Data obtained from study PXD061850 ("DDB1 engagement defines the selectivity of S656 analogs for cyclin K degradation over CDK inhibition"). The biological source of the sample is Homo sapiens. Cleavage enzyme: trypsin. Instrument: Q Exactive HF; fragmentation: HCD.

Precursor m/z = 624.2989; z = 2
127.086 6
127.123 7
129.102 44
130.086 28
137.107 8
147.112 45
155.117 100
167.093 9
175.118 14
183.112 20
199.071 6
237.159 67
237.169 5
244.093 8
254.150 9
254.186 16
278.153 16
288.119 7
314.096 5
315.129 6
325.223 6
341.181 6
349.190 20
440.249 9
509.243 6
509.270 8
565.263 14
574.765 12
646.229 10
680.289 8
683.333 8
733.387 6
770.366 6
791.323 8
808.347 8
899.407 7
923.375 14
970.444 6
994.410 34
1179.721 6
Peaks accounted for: 147.112 -> y1; 278.153 -> y2; 349.190 -> y3; 565.263 -> y5; 680.289 -> y6; 808.347 -> y7; 923.375 -> y8; 994.410 -> y9; 254.186 -> b2; 325.223 -> b3; 440.249 -> b4; 683.333 -> b6; 770.366 -> b7; 899.407 -> b8; 970.444 -> b9; 129.102 -> y1-H2O; 130.086 -> y1-NH3; 791.323 -> y7-NH3; 237.159 -> b2-NH3; 244.093 -> int(DQ); 288.119 -> int(SEA); 315.129 -> int(ADQ)
Assignment: [Delta:H(2)C(2)]-VKADQDSEAMK, probability 90%
Calculated mass: 1246.5864 Da
Error: -2.5 ppm
Share of listed intensity explained: 61%
Source protein: Talin-1 (TLN1, Q9Y490)
Protein positions: 2444-2454
Taxon: Homo sapiens
Residues whose order the peaks leave open: V1-K2